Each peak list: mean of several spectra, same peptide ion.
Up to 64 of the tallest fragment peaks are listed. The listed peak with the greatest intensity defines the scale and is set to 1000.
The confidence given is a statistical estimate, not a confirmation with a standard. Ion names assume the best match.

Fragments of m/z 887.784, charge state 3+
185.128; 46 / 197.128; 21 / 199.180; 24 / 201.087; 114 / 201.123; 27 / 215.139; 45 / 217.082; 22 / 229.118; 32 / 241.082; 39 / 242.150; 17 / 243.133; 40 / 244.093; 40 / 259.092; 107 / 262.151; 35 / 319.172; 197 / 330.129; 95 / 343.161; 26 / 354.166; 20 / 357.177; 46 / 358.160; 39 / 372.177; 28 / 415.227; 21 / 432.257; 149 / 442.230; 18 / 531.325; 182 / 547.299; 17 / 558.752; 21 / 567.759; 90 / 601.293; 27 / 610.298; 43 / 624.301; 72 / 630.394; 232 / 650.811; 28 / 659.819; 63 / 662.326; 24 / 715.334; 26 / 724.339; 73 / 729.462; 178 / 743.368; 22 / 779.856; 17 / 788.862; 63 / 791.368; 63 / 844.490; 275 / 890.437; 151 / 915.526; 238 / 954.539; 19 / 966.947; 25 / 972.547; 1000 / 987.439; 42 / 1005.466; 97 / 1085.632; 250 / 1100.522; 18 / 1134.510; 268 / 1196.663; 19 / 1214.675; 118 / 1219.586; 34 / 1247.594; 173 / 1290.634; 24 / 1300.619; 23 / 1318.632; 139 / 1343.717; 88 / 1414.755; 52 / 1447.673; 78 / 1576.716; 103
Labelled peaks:
262.15: y2 +SR
319.17: y3 +G
432.26: y4 +I
531.33: y5 +V
630.39: y6 +V
729.46: y7 +V
844.49: y8 +D
915.53: y9 +A
972.55: y10 +G
1085.63: y11 +L
1214.68: y12 +E
1343.72: y13 +E
1414.76: y14 +A
547.30: b5
662.33: b6 +D
791.37: b7 +E
890.44: b8 +V
1005.47: b9 +N[+0.9840]
1134.51: b10 +E
567.76: b10^2+
1247.59: b11 +L
624.30: b11^2+
1318.63: b12 +A
659.82: b12^2+
1447.67: b13 +E
724.34: b13^2+
1576.72: b14 +E
788.86: b14^2+
966.95: b18^2+
415.23: y4-NH3
954.54: y10-H2O
1196.66: y12-H2O
558.75: b10-H2O^2+
1300.62: b12-H2O
650.81: b12-H2O^2+
715.33: b13-H2O^2+
779.86: b14-H2O^2+
1219.59: a11
1290.63: a12
185.13: int. LA
201.09: int. AE
201.12: int. EV-CO
215.14: int. EL-CO
229.12: int. EV
241.08: int. EE-H2O
242.15: int. LGA
243.13: int. EL
244.09: int. GAD
259.09: int. EE
330.13: int. AEE
343.16: int. GADV
354.17: int. EEL-H2O
357.18: int. LGAD
358.16: int. N[+0.9840]EL
372.18: int. EEL
Proposed peptide: FGSVRDEVN[+0.9840]ELAEELGADVVVIGSR (0.99)
Modified residues: deamidation on N9 | Molecular formula: C114H185N31O42 | Calculated mass: 2660.3293 Da | Share of listed intensity explained: 96% | Bond coverage: 19 of 24 | From protein: Universal stress protein UP12 (uspG, P39177) | Protein positions: 90-114

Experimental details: This one is from Escherichia coli. The technique used to fragment the peptides was HCD.